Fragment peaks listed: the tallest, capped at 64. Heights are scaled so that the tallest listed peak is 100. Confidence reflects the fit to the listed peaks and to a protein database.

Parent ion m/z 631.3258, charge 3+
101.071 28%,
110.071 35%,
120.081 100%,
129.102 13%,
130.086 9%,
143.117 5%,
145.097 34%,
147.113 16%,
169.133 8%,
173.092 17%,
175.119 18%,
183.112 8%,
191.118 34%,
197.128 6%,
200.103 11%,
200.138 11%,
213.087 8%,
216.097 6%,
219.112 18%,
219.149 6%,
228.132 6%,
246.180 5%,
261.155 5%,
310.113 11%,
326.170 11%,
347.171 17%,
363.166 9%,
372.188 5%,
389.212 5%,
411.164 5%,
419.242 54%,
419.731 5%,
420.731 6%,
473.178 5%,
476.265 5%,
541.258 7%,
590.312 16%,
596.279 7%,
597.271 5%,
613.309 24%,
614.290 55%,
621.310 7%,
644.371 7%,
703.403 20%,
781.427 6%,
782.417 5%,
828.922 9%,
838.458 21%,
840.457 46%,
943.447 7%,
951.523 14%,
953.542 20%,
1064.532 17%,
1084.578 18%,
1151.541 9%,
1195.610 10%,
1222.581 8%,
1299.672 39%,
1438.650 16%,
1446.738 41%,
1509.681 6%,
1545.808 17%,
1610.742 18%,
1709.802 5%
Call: FAQVFSQMIHLNETVK
Estimated confidence: 90%
Runners-up: n/a
PTMs: none; Monoisotopic mass: 1890.9662 Da; Bonds covered: 12 of 15
Interpreted peaks: 101.071: imm(Q), 110.071: imm(H), 120.081: imm(F), 129.102: y1-H2O, 130.086: y1-NH3, 147.113: y1, 191.118: a2, 200.103: internal-AQ, 200.138: internal-QV-CO, 216.097: internal-SQ, 219.112: b2, 228.132: internal-QV, 246.180: y2, 347.171: b3, 363.166: internal-FSQ, 420.731: y7++, 476.265: y4, 590.312: y5, 703.403: y6, 828.922: y14-NH3++, 840.457: y7, 953.542: y8, 1084.578: y9, 1195.610: y10-NH3, 1299.672: y11, 1446.738: y12, 1545.808: y13

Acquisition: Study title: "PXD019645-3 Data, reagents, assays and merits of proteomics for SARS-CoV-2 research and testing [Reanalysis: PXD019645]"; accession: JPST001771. Sample details: material: cells. Digestion: trypsin. The measurements were made on Orbitrap Fusion Lumos.